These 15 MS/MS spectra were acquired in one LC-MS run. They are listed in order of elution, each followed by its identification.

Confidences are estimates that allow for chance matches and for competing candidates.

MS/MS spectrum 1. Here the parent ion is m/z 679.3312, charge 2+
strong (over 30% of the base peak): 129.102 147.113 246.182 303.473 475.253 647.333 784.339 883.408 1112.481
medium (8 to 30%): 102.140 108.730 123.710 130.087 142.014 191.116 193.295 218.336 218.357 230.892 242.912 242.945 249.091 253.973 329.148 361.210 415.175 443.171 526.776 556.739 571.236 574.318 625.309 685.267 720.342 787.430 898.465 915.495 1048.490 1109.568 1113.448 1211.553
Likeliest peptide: M(+15.99)TGHQNVVNDVK
ID confidence: very strong, 99%
Assigned peaks: 129.10 [y1-H2O] | 130.09 [y1-NH3] | 147.11 [y1] | 246.18 [y2] | 249.09 [b2] | 329.15 [int. VND] | 361.21 [y3] | 415.18 [a4] | 443.17 [b4] | 475.25 [y4] | 526.78 [y9 2+] | 556.74 [b10 2+] | 571.24 [b5] | 574.32 [y5] | 647.33 [precursor-CH4SO 2+] | 685.27 [b6] | 720.34 [b7-CH4SO] | 784.34 [b7] | 787.43 [y7] | 883.41 [b8] | 898.47 [y8-NH3] | 915.50 [y8] | 1109.57 [y10] | 1112.48 [b10] | 1211.55 [b11]

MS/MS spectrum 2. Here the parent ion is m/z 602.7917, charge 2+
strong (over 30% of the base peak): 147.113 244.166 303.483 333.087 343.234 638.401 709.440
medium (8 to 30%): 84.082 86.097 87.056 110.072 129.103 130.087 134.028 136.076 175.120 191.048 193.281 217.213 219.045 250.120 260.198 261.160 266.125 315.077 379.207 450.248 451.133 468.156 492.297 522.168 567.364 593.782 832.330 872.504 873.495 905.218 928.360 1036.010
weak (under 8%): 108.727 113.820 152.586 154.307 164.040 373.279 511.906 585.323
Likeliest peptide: C[+58.0055]GNYAAGHIIK
ID confidence: strong, 90%
Assigned peaks: 84.08 [imm(K-NH3)] | 86.10 [imm(L/I)] | 87.06 [imm(N)] | 110.07 [imm(H)] | 129.10 [y1-H2O] | 130.09 [y1-NH3] | 134.03 [a1] | 136.08 [imm(Y)] | 147.11 [y1] | 191.05 [a2] | 219.05 [b2] | 260.20 [y2] | 266.13 [int. AGH] | 315.08 [b3-H2O] | 333.09 [b3] | 373.28 [y3] | 567.36 [y5] | 638.40 [y6] | 709.44 [y7] | 872.50 [y8] | 928.36 [b9-NH3]

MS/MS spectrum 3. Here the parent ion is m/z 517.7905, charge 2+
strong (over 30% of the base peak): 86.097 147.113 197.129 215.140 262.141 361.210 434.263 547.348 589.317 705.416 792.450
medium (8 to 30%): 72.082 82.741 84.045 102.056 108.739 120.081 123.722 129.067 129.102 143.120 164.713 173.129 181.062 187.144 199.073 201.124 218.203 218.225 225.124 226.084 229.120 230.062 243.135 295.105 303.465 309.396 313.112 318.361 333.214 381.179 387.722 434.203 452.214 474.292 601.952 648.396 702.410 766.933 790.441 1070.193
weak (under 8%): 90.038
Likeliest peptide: ELSGTLTSVK
ID confidence: very strong, 99%
Assigned peaks: 72.08 [imm(V)] | 84.05 [imm(E-H2O)] | 86.10 [imm(L/I)] | 102.06 [a1] | 129.10 [y1-H2O] | 147.11 [y1] | 173.13 [int. LS-CO] | 201.12 [int. LS] | 215.14 [a2] | 225.12 [b2-H2O] | 243.14 [b2] | 333.21 [y3] | 387.72 [y8-H2O 2+] | 434.26 [y4] | 547.35 [y5] | 648.40 [y6] | 705.42 [y7] | 792.45 [y8]
Likely also present: ENSIDIVDK, charge 2, m/z 516.76; its peaks: 262.14 [y2] | 361.21 [y3] | 474.29 [y4] | 589.32 [y5] | 702.41 [y6]

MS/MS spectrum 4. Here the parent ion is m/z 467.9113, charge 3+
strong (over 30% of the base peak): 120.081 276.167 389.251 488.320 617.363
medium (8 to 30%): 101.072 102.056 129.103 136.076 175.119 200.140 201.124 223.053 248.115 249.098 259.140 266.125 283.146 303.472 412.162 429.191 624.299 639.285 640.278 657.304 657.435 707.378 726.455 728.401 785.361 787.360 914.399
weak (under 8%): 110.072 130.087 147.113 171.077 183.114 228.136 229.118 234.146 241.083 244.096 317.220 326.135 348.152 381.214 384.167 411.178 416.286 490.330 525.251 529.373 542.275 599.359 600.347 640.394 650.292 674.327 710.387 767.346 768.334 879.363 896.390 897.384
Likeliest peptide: QHYLDQEVLTR
ID confidence: very strong, 99%
Assigned peaks: 101.07 [a1] | 102.06 [imm(E)] | 110.07 [imm(H)] | 136.08 [imm(Y)] | 175.12 [y1] | 201.12 [int. LD-CO] | 229.12 [int. LD] | 244.10 [int. DQ] | 248.12 [b2-H2O] | 249.10 [b2-NH3] | 259.14 [y2-NH3] | 266.13 [b2] | 276.17 [y2] | 389.25 [y3] | 411.18 [b3-H2O] | 412.16 [b3-NH3] | 429.19 [b3] | 488.32 [y4] | 525.25 [b4-NH3] | 542.28 [b4] | 599.36 [y5-H2O] | 617.36 [y5] | 639.29 [b5-H2O] | 640.28 [b5-NH3] | 657.30 [b5] | 728.40 [y6-NH3] | 767.35 [b6-H2O] | 768.33 [b6-NH3] | 785.36 [b6] | 896.39 [b7-H2O] | 897.38 [b7-NH3] | 914.40 [b7]

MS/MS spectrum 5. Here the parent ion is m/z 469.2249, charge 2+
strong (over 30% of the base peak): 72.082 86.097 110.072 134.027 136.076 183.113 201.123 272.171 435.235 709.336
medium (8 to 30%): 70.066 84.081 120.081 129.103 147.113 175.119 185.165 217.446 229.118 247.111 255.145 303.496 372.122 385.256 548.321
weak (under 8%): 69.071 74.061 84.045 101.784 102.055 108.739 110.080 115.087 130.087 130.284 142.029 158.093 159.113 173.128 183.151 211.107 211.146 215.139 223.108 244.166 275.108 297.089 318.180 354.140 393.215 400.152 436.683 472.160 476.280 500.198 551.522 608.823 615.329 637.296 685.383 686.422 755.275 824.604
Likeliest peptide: EVC[+58.0055]LYPR
ID confidence: strong, 90%
Assigned peaks: 70.07 [imm(P)] | 72.08 [imm(V)] | 84.05 [imm(E-H2O)] | 86.10 [imm(L/I)] | 102.06 [a1] | 136.08 [imm(Y)] | 158.09 [y1-NH3] | 175.12 [y1] | 201.12 [a2] | 211.11 [b2-H2O] | 229.12 [b2] | 247.11 [int. C[+58.0055]L-CO] | 255.15 [y2-NH3] | 272.17 [y2] | 275.11 [int. C[+58.0055]L] | 372.12 [b3-H2O] | 435.24 [y3] | 548.32 [y4] | 709.34 [y5]

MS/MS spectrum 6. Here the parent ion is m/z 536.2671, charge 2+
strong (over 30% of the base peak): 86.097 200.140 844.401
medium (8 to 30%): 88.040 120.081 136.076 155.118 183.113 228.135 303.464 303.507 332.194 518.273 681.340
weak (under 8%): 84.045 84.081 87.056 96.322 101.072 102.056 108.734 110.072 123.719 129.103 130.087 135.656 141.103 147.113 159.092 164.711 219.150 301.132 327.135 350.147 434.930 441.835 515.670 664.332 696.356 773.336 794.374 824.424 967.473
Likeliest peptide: NIYYWNAK
ID confidence: very strong, 99%
Assigned peaks: 84.08 [imm(K-NH3)] | 86.10 [imm(L/I)] | 87.06 [a1] | 129.10 [y1-H2O] | 130.09 [y1-NH3] | 136.08 [imm(Y)] | 147.11 [y1] | 159.09 [imm(W)] | 200.14 [a2] | 228.14 [b2] | 301.13 [int. WN] | 327.14 [int. YY] | 332.19 [y3] | 518.27 [y4] | 681.34 [y5] | 844.40 [y6]

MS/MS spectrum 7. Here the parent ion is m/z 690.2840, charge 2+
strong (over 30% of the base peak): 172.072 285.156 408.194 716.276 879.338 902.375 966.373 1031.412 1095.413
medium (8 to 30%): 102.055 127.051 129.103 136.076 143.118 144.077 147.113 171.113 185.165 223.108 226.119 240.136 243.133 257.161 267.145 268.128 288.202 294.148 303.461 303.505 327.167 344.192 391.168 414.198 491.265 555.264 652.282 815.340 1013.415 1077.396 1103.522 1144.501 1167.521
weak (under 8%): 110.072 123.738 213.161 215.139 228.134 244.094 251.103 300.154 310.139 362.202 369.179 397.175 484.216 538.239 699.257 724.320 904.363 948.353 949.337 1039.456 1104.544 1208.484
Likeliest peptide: NGLESYC[+58.0055]FNM[+15.9949]K
ID confidence: strong, 90%
Assigned peaks: 102.06 [imm(E)] | 129.10 [y1-H2O] | 136.08 [imm(Y)] | 143.12 [int. GL-CO] | 144.08 [a2] | 147.11 [y1] | 171.11 [int. GL] | 172.07 [b2] | 215.14 [int. LE-CO] | 223.11 [int. SY-CO] | 243.13 [int. LE] | 251.10 [int. SY] | 257.16 [a3] | 267.15 [b3-H2O] | 268.13 [b3-NH3] | 285.16 [b3] | 294.15 [y2] | 300.15 [int. GLE] | 344.19 [y3-CH4SO] | 391.17 [y3-NH3] | 397.18 [b4-NH3] | 408.19 [y3] | 414.20 [b4] | 491.27 [y4-CH4SO] | 538.24 [y4-NH3] | 555.26 [y4] | 652.28 [y5-CH4SO] | 716.28 [y5] | 815.34 [y6-CH4SO] | 879.34 [y6] | 902.38 [y7-CH4SO] | 948.35 [y7-H2O] | 949.34 [y7-NH3] | 966.37 [y7] | 1031.41 [y8-CH4SO] | 1077.40 [y8-H2O] | 1095.41 [y8] | 1144.50 [y9-CH4SO]

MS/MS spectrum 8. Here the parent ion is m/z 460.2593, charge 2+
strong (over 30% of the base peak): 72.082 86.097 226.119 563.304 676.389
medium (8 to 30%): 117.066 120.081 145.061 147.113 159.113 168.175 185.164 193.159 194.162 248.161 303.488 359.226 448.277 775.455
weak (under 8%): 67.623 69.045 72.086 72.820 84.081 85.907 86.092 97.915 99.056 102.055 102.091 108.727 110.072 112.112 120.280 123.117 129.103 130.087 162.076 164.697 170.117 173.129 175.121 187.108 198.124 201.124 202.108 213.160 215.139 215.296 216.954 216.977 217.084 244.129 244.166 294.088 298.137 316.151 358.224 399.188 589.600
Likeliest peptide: GSVLDSLTK
ID confidence: very strong, 99%
Assigned peaks: 72.08 [imm(V)] | 84.08 [imm(K-NH3)] | 86.10 [imm(L/I)] | 117.07 [a2] | 129.10 [y1-H2O] | 130.09 [y1-NH3] | 145.06 [b2] | 147.11 [y1] | 159.11 [int. SV-CO] | 173.13 [int. SL-CO] | 185.16 [int. VL-CO] | 187.11 [int. SV] | 201.12 [int. SL] | 213.16 [int. VL] | 215.14 [int. LT] | 226.12 [b3-H2O] | 244.13 [b3] | 248.16 [y2] | 298.14 [int. LDS-H2O] | 316.15 [int. LDS] | 448.28 [y4] | 563.30 [y5] | 676.39 [y6] | 775.46 [y7]

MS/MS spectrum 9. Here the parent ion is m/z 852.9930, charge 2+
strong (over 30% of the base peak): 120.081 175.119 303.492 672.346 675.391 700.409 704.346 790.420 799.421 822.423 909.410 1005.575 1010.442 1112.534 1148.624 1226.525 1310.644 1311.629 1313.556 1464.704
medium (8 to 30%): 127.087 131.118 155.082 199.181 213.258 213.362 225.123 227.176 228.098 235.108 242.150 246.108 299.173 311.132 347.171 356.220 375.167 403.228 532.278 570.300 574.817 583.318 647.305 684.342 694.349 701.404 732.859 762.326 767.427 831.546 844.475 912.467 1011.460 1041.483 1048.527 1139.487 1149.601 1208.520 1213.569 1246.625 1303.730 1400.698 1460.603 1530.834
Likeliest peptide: LLELAPRPDVAQQVR
ID confidence: strong, 90%
Assigned peaks: 175.12 [y1] | 199.18 [a2] | 227.18 [b2] | 299.17 [int. VAQ] | 356.22 [b3] | 574.82 [y10-NH3 2+] | 583.32 [y10 2+] | 675.39 [y12 2+] | 700.41 [y6] | 844.48 [precursor-NH3 2+] | 1005.58 [b9] | 1148.62 [y10-NH3] | 1303.73 [b12] | 1530.83 [b14]
Likely also present: SGTFSSETFDDEVER, charge 2, m/z 853.36; its peaks: 246.11 [b3] | 403.23 [y3] | 762.33 [y6] | 1010.44 [y8] | 1139.49 [y9] | 1313.56 [y11]

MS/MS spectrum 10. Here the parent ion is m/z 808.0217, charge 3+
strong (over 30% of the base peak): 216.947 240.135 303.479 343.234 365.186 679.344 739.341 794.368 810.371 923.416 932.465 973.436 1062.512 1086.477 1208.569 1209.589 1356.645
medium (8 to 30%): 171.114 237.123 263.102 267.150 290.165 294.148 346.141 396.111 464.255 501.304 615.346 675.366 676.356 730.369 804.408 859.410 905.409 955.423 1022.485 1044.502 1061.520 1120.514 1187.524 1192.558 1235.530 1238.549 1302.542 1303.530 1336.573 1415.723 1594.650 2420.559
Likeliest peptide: GLHSGTADAYFDTYEDSQVAM(+15.99)K
ID confidence: very strong, 99%
Assigned peaks: 171.11 [b2] | 263.10 [int. FD] | 290.17 [b3-H2O] | 294.15 [y2] | 365.19 [y3] | 464.26 [y4] | 615.35 [y6-CH4SO] | 679.34 [y6] | 730.37 [y7-CH4SO] | 739.34 [b8] | 794.37 [y7] | 810.37 [b9] | 859.41 [y8-CH4SO] | 905.41 [y8-H2O] | 923.42 [y8] | 955.42 [b10-H2O] | 973.44 [b10] | 1022.49 [y9-CH4SO] | 1086.48 [y9] | 1120.51 [b11] | 1187.52 [y10] | 1235.53 [b12] | 1238.55 [y11-CH4SO] | 1302.54 [y11] | 1336.57 [b13] | 1594.65 [y13-H2O]
Likely also present: GTVFFEQESSGTPVK, charge 2, m/z 806.90; its peaks: 343.23 [y3] | 501.30 [y5] | 675.37 [y7] | 804.41 [y8] | 932.47 [y9]

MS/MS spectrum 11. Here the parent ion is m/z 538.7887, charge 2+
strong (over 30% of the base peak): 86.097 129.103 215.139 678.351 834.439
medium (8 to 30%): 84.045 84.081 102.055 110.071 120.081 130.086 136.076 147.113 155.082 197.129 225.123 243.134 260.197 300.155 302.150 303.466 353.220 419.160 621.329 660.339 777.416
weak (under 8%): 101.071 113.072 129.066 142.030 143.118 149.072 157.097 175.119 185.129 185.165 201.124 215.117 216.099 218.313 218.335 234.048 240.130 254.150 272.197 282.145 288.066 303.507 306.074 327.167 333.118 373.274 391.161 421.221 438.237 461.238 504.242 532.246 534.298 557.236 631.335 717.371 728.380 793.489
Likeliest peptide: ELGVGSC[+58.0055]ILK
ID confidence: strong, 90%
Assigned peaks: 84.05 [imm(E-H2O)] | 84.08 [imm(K-NH3)] | 86.10 [imm(L/I)] | 102.06 [a1] | 129.10 [y1-H2O] | 130.09 [y1-NH3] | 147.11 [y1] | 157.10 [int. GV] | 215.14 [a2] | 225.12 [b2-H2O] | 243.13 [b2] | 260.20 [y2] | 282.15 [b3-H2O] | 288.07 [int. GSC[+58.0055]-H2O] | 300.16 [b3] | 306.07 [int. GSC[+58.0055]] | 419.16 [int. GSC[+58.0055]I] | 438.24 [b5-H2O] | 534.30 [y4] | 621.33 [y5] | 660.34 [y6-H2O] | 678.35 [y6] | 777.42 [y7] | 834.44 [y8]

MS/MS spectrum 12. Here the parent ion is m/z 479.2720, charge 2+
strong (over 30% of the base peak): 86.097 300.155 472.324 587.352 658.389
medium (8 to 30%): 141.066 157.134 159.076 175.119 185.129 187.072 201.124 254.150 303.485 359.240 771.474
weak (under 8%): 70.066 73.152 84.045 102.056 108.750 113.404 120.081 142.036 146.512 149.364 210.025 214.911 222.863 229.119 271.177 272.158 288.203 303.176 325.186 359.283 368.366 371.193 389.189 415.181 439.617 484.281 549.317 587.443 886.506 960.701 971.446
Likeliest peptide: ADLADLALR
ID confidence: very strong, 99%
Assigned peaks: 86.10 [imm(L/I)] | 157.13 [int. LA-CO] | 159.08 [a2] | 175.12 [y1] | 185.13 [int. LA] | 187.07 [b2] | 201.12 [int. DL-CO] | 229.12 [int. DL] | 271.18 [y2-NH3] | 272.16 [a3] | 288.20 [y2] | 300.16 [b3] | 359.24 [y3] | 371.19 [b4] | 415.18 [int. DLAD] | 472.32 [y4] | 587.35 [y5] | 658.39 [y6] | 771.47 [y7] | 886.51 [y8]

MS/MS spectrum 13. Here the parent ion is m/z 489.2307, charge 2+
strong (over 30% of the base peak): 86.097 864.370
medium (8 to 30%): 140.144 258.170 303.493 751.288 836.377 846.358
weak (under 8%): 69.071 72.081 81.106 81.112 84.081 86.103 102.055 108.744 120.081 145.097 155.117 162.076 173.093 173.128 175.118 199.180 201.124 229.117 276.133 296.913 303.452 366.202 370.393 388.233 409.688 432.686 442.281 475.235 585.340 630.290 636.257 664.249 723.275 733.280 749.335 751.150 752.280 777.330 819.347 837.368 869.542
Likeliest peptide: LDC[+58.0055]IWNR
ID confidence: strong, 90%
Assigned peaks: 86.10 [imm(L/I)] | 175.12 [y1] | 201.12 [a2] | 229.12 [b2] | 432.69 [y6 2+] | 475.24 [y3] | 749.34 [y5] | 846.36 [y6-H2O] | 864.37 [y6]

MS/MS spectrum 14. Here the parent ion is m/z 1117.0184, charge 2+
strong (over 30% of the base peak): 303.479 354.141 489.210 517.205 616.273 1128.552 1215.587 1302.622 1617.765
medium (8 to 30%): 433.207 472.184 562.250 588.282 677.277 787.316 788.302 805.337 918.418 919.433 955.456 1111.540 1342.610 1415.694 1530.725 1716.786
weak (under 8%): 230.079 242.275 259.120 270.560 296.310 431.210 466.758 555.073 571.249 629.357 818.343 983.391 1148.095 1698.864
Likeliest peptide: (-17.03)-QQNYVSDISSPLIQDEGDNK
ID confidence: very strong, 99%
Assigned peaks: 230.08 [int. DN] | 354.14 [b3] | 433.21 [y4] | 489.21 [a4] | 517.21 [b4] | 562.25 [y5] | 588.28 [a5] | 616.27 [b5] | 677.28 [y6] | 787.32 [y7-H2O] | 788.30 [y7-NH3] | 805.34 [y7] | 818.34 [b7] | 918.42 [y8] | 1111.54 [y10-NH3] | 1128.55 [y10] | 1215.59 [y11] | 1302.62 [y12] | 1415.69 [y13] | 1530.73 [y14] | 1617.77 [y15]

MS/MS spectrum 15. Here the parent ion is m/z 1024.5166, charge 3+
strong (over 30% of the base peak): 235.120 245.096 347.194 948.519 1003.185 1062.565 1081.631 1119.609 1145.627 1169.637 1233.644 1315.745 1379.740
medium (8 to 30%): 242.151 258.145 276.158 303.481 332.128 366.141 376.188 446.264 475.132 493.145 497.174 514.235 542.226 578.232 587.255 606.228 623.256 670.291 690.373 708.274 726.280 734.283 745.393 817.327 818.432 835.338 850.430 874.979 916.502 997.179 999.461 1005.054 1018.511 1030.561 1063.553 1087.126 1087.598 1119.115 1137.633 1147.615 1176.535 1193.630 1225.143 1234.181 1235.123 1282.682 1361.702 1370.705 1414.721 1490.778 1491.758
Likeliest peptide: M[+15.9949]PSC[+58.0055]LQTIDLFLQQPHPVVASM[+15.9949]VVAEK
ID confidence: strong, 90%
Assigned peaks: 235.12 [int. PH] | 242.15 [int. LQ] | 245.10 [b2] | 258.15 [y2-H2O] | 276.16 [y2] | 332.13 [b3] | 347.19 [y3] | 376.19 [int. DLF] | 446.26 [y4] | 475.13 [b4-H2O] | 493.15 [b4] | 542.23 [b5-CH4SO] | 578.23 [a5] | 587.26 [int. PSC[+58.0055]LQ] | 606.23 [b5] | 670.29 [b6-CH4SO] | 690.37 [y13 2+] | 734.28 [b6] | 745.39 [y14-H2O 2+] | 817.33 [b7-H2O] | 818.43 [y15 2+] | 835.34 [b7] | 850.43 [y8] | 874.98 [y16 2+] | 948.52 [y17 2+] | 1003.19 [precursor-CH4SO 3+] | 1005.05 [y18 2+] | 1018.51 [precursor-H2O 3+] | 1030.56 [y10-H2O] | 1062.57 [y19 2+] | 1081.63 [y11-CH4SO] | 1119.12 [y20 2+] | 1119.61 [y20 2+ isotope] | 1137.63 [y21-CH4SO 2+] | 1145.63 [y11] | 1169.64 [y21 2+] | 1176.54 [b10] | 1225.14 [y22-NH3 2+] | 1233.64 [y22 2+] | 1282.68 [y12] | 1315.75 [y13-CH4SO] | 1370.71 [y24 2+] | 1379.74 [y13] | 1490.78 [y14-NH3]

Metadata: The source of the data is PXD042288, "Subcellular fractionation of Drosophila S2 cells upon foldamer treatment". Biological source: Drosophila melanogaster. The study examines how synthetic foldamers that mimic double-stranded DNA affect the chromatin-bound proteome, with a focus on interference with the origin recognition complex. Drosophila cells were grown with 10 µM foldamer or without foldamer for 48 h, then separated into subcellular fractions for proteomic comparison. Recorded for this sample: material: cultured cells; medium: Schneider's Drosophila medium; time: 48 h. The sample was digested using trypsin. Instrument: Q Exactive HF, HCD.